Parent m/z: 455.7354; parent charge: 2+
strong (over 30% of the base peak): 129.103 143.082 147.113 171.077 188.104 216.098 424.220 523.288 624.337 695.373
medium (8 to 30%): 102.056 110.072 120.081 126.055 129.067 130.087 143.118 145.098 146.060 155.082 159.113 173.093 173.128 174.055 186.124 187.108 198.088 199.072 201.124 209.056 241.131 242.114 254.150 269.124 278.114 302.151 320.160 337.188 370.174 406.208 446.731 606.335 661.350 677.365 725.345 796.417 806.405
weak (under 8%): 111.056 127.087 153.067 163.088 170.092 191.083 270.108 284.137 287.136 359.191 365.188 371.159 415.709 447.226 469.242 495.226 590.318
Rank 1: NTATVSW(kyn)K, probable
Mods: oxidation to kynurenine on W7 | Chemical formula: C39H63N11O14 | Calculated monoisotopic mass: 909.4556 Da | Error: +0.7 ppm | Bonds covered: 7 of 7 | Precursor neutral mass: 909.456 Da
Identified fragments:
* 147.113 = y1 +K
* 337.188 = y2 +W(kyn)
* 424.220 = y3 +S
* 523.288 = y4 +V
* 624.337 = y5 +T
* 695.373 = y6 +A
* 796.417 = y7 +T
* 216.098 = b2 +NT
* 287.136 = b3 +A
* 129.103 = y1-H2O
* 130.087 = y1-NH3
* 320.160 = y2-NH3
* 406.208 = y3-H2O
* 677.365 = y6-H2O
* 198.088 = b2-H2O
* 199.072 = b2-NH3
* 269.124 = b3-H2O
* 270.108 = b3-NH3
* 370.174 = b4-H2O
* 371.159 = b4-NH3
* 469.242 = b5-H2O
* 188.104 = a2
* 446.731 = precursor-H2O^2
* 447.226 = precursor-NH3^2
* 145.098 = internal TA-CO
* 155.082 = internal TA-H2O
* 159.113 = internal VS-CO
* 173.093 = internal TA
* 173.128 = internal TV-CO
* 187.108 = internal VS
* 201.124 = internal TV
* 278.114 = internal SW(kyn)
* 359.191 = internal ATVS

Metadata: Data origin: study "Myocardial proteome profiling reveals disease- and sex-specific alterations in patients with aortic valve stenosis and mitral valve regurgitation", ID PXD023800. Species of origin: Homo sapiens. The sample: run type: pooled QC; method: Q Exactive HF-X, label-free data-dependent acquisition, unfractionated. The protease here was trypsin. Fragmentation was carried out by HCD.